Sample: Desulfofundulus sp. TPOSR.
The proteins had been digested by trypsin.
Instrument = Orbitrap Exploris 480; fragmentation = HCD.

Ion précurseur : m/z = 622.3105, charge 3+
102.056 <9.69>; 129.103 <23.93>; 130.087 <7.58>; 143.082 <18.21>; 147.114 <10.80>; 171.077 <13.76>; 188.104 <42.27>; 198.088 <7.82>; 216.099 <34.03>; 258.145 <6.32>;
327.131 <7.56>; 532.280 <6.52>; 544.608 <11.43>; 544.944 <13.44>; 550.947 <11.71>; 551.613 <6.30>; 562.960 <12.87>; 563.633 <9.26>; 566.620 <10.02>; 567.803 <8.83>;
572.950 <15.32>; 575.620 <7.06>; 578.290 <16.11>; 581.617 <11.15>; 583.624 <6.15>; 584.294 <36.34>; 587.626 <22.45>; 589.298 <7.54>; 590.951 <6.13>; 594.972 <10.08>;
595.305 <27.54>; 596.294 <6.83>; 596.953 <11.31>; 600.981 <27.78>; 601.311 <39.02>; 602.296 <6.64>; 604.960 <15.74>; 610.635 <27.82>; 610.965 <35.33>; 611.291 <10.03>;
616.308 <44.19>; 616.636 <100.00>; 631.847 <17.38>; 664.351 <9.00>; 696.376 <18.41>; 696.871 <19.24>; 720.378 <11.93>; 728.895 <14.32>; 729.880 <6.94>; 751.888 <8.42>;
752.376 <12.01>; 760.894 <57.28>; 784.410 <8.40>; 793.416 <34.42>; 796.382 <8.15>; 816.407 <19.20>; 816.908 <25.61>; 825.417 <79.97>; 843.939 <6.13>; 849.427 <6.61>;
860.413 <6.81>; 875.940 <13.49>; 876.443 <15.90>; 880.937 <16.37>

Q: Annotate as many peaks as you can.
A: 616.636 (parent-NH3+++), 825.417 (y13++), 760.894 (y12++), 616.308 (parent-H2O+++), 188.104 (a2), 601.311 (parent-CH4SO+++ isotope), 584.294 (y14+++), 793.416 (y13-CH4SO++), 216.099 (b2), 600.981 (parent-CH4SO+++), 816.908 (y13-NH3++), 129.103 (y1-H2O), 816.407 (y13-H2O++), 696.376 (y11++), 631.847 (y10++), 876.443 (y14++ isotope), 728.895 (y12-CH4SO++), 875.940 (y14++), 752.376 (y12-NH3++), 147.114 (y1), 102.056 (imm(E)), 567.803 (y9++), 751.888 (y12-H2O++), 198.088 (b2-H2O), 130.087 (y1-NH3), 327.131 (b3-H2O), 532.280 (y8++), 258.145 (y2-NH3), 843.939 (y14-CH4SO++)

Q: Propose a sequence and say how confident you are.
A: NTEEEKAKRDELM(ox)QK (prob. 0.99)